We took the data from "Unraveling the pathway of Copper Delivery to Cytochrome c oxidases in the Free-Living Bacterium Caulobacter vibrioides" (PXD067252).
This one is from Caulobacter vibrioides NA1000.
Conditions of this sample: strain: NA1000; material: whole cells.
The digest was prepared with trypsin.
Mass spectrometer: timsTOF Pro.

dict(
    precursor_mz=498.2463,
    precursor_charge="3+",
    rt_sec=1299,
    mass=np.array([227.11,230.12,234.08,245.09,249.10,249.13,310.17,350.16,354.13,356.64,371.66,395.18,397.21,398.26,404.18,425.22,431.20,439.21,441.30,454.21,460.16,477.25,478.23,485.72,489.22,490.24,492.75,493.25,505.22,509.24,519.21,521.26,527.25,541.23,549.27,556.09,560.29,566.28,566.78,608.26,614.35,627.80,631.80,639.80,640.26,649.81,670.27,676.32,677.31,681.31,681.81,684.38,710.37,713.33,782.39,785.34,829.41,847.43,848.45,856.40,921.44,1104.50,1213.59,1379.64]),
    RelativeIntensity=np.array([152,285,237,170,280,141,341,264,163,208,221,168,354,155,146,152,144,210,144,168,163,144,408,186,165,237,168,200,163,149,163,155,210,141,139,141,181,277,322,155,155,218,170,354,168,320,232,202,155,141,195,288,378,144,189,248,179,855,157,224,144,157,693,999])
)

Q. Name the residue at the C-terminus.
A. The residue is lysine (K).

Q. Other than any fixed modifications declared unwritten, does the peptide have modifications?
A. Yes, specifically oxidation on M3.

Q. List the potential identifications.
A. ITM[Oxidation]FHHAIESYK
Confidence: almost certain, 99%

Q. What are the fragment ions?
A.
1379.64 → y11
847.43 → y7
710.37 → y6
397.21 → y3
639.80 → y10(2+)
310.17 → y2
566.78 → y9(2+) 13C
566.28 → y9(2+)
493.25 → y8(2+) 13C
681.81 → y11-17(2+)
829.41 → y7-18
492.75 → y8(2+)
509.24 → b4
681.31 → y11-18(2+)

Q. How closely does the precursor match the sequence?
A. Theory gives m/z 498.2466; the error is then -0.6 ppm.

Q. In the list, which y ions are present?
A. y2, y3, y6, y7, y8, y9, y10 and y11.